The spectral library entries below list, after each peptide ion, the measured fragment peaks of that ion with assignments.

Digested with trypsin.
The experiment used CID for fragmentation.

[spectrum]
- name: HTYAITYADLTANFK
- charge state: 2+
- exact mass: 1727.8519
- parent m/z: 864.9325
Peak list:
MZ 59.071 INT 19
MZ 110.071 INT 64 imm. H
MZ 116.068 INT 25
MZ 118.085 INT 45
MZ 130.086 INT 35 y1-NH3
MZ 138.064 INT 21
MZ 167.092 INT 36
MZ 177.078 INT 23
MZ 223.143 INT 18
MZ 234.122 INT 18
MZ 237.121 INT 16
MZ 239.113 INT 100 b2
MZ 243.134 INT 20
MZ 253.148 INT 44
MZ 336.148 INT 40
MZ 391.204 INT 20
MZ 402.176 INT 30 b3
MZ 429.186 INT 23
MZ 467.314 INT 33
MZ 530.302 INT 24
MZ 558.305 INT 17 a5
MZ 567.769 INT 26
MZ 586.296 INT 31 b5
MZ 669.331 INT 23 b6-H2O
MZ 724.141 INT 21
MZ 762.892 INT 33
MZ 794.029 INT 28
MZ 828.511 INT 27
MZ 842.457 INT 17
MZ 850.411 INT 16 b7
MZ 855.926 INT 49 p-H2O++
MZ 856.421 INT 100 p-NH3++
MZ 856.935 INT 50
MZ 972.032 INT 19
MZ 1042.516 INT 17 y9
MZ 1143.568 INT 38 y10
MZ 1144.554 INT 23
MZ 1149.541 INT 17 b10
MZ 1256.630 INT 25
MZ 1490.752 INT 35 y13
Estimated probability: 0.99